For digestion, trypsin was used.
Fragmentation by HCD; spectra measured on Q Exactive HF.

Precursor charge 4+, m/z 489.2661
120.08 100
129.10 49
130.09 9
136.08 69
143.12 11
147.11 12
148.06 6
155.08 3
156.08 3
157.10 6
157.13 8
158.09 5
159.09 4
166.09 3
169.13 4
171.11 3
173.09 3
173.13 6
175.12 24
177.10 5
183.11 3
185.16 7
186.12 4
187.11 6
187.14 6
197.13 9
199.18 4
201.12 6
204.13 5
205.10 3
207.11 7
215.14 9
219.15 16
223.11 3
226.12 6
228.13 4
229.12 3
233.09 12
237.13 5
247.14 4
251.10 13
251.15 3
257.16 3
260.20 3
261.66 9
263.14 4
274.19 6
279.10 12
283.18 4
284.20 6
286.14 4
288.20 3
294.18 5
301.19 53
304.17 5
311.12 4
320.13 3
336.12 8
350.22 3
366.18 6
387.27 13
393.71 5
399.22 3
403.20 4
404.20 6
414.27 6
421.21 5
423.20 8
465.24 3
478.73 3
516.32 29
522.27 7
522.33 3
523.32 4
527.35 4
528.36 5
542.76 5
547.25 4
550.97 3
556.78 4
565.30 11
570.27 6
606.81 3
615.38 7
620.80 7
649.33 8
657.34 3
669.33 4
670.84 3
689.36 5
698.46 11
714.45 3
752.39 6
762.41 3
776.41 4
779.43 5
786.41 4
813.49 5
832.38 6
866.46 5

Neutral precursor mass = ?
Multiplying (m/z − 1.00728) by 4 gives a neutral mass of 1953.035 Da.

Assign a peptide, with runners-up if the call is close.
GVFVDKEEHAQVVELVR (99%)

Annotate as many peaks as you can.
175.12 (y1+) | 274.19 (y2+) | 387.27 (y3+) | 516.32 (y4+) | 615.38 (y5+) | 714.45 (y6+) | 776.41 (y13++) | 550.97 (y14+++) | 157.10 (b2+) | 304.17 (b3+) | 556.78 (b10++) | 620.80 (b11++) | 158.09 (y1-NH3+) | 257.16 (y2-NH3+) | 129.10 (a2+) | 120.08 (F immonium)

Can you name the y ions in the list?
y1, y2, y3, y4, y5, y6, y13 and y14.

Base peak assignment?
The ion F immonium accounts for m/z 120.08: the immonium ion of phenylalanine.